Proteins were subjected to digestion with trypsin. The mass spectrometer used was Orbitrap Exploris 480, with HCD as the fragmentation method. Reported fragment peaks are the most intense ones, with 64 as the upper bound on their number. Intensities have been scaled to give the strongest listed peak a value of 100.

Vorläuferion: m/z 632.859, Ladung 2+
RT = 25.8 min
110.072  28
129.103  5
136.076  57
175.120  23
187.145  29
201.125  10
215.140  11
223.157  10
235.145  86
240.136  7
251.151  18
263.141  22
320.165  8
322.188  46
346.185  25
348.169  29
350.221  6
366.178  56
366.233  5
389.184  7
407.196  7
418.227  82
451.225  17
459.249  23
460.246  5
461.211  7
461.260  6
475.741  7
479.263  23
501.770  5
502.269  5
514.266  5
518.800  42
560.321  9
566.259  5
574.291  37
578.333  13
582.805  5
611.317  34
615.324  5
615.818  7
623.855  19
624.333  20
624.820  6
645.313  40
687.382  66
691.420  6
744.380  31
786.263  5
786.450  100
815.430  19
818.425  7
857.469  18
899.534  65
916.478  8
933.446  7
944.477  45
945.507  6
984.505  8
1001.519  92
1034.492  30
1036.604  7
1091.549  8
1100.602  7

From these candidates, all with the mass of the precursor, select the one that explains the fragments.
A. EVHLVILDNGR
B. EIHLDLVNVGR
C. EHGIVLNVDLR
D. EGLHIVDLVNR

EVHLVILDNGR, choice A.

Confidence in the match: 99%
Annotation: 786.450 [y7], 687.382 [y6], 899.534 [y8], 366.178 [b3], 518.800 [y9 2+], 574.291 [y5], 348.169 [b3-H2O], 110.072 [immonium H], 346.185 [y3], 479.263 [b4], 175.120 [y1], 623.855 [parent-H2O 2+], 251.151 [HL internal], 578.333 [b5], 223.157 [HL-CO internal], 201.125 [a2], 560.321 [b5-H2O], 461.211 [y4], 691.420 [b6], 350.221 [VHL internal]
Likely interfering peptide: YVGSLVADFHR, charge 2, m/z 632.33; its peaks: 263.141 [b2], 407.196 [b4], 459.249 [y3], 645.313 [y5], 744.380 [y6], 857.469 [y7], 1001.519 [y9]